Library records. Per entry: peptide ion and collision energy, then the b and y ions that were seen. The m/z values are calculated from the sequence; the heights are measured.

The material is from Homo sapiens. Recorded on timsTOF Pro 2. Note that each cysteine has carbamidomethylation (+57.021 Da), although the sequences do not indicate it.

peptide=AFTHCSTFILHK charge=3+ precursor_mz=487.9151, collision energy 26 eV
284.1717 = 100 (y2)
571.7924 = 95 (y9²⁺)
397.2558 = 85 (y3)
622.3162 = 80 (y10²⁺)
219.1128 = 76 (b2)
510.3398 = 65 (y4)
952.3982 = 56 (b8)
657.4083 = 48 (y5)
1005.5186 = 40 (y8)
845.4880 = 23 (y7)

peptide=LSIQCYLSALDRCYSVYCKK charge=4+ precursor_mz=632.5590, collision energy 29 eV
825.3923 = 100 (y13²⁺)
392.7047 = 57 (y6²⁺)
554.2517 = 42 (y8²⁺)
963.4661 = 36 (y15²⁺)
746.3578 = 34 (y11²⁺)
881.9344 = 34 (y14²⁺)
602.2966 = 32 (b5)
689.8157 = 32 (y10²⁺)
1107.5106 = 30 (y17²⁺)
632.3022 = 28 (y9²⁺)
765.3600 = 28 (b6)
781.8763 = 27 (y12²⁺)
1043.4813 = 26 (y16²⁺)
915.9293 = 23 (b15²⁺)
442.2660 = 22 (b4)
598.3018 = 22 (y4)
1107.4962 = 20 (y8)
965.4635 = 20 (b16²⁺)
435.2384 = 18 (y3)
784.4022 = 18 (y6)
947.4655 = 15 (y7)
878.4440 = 10 (b7)

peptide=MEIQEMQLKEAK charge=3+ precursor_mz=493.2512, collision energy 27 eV
609.3315 = 100 (y10²⁺)
552.7896 = 71 (y9²⁺)
475.2875 = 65 (y4)
976.5132 = 47 (y8)
261.0904 = 42 (b2)
218.1499 = 41 (y2)
502.2330 = 40 (b4)
673.8528 = 38 (y11²⁺)
347.1925 = 35 (y3)
374.1744 = 32 (b3)
488.7602 = 28 (y8²⁺)
1104.5718 = 28 (y9)
716.4301 = 23 (y6)
762.3161 = 22 (b6)
588.3715 = 21 (y5)
631.2756 = 15 (b5)
666.3203 = 11 (b11²⁺)
847.4706 = 7 (y7)

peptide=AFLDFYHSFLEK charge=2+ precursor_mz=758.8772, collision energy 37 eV
389.2395 = 100 (y3)
760.3988 = 85 (y6)
1128.5149 = 60 (b9)
536.3079 = 59 (y4)
219.1128 = 54 (b2)
594.2922 = 54 (b5)
923.4622 = 52 (y7)
981.4465 = 48 (b8)
276.1554 = 44 (y2)
1298.6416 = 37 (y10)
1241.5990 = 36 (b10)
623.3399 = 31 (y5)
332.1969 = 28 (b3)
447.2238 = 28 (b4)
1070.5305 = 28 (y8)
1185.5575 = 14 (y9)
1370.6416 = 10 (b11)
894.4145 = 5 (b7)